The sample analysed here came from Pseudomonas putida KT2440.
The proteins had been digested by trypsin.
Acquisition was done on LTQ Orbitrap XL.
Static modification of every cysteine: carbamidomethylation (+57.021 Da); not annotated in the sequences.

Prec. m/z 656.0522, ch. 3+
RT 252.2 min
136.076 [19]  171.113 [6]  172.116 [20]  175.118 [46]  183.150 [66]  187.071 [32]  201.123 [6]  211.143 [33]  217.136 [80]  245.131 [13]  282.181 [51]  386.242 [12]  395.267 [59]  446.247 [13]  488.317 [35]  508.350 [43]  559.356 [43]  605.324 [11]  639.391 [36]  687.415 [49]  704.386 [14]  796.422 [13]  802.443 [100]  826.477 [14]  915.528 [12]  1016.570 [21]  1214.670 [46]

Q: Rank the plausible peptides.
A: MLPIALLPTTIDQASLIR [probable] / MLPIALLPTTLDQASLIR [outside chance]

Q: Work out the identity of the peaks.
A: y1 at 175.118, int. LP-CO at 183.150, int. SL at 201.123, int. LP at 211.143, a2 at 217.136, b2 at 245.131, int. PIA at 282.181, int. LPIA at 395.267, y4 at 488.317, int. PIALL at 508.350, y5 at 559.356, b6 at 639.391, y6 at 687.415, y7 at 802.443, y8 at 915.528, y9 at 1016.570, y11 at 1214.670

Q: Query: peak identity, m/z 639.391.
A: m/z 639.391, ion b6, the first 6 residues (MLPIAL), charge 1+.

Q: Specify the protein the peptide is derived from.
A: N-acetyltransferase domain-containing protein (PP_3712, Q88GK9), residues 1 to 18.

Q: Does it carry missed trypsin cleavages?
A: It has none.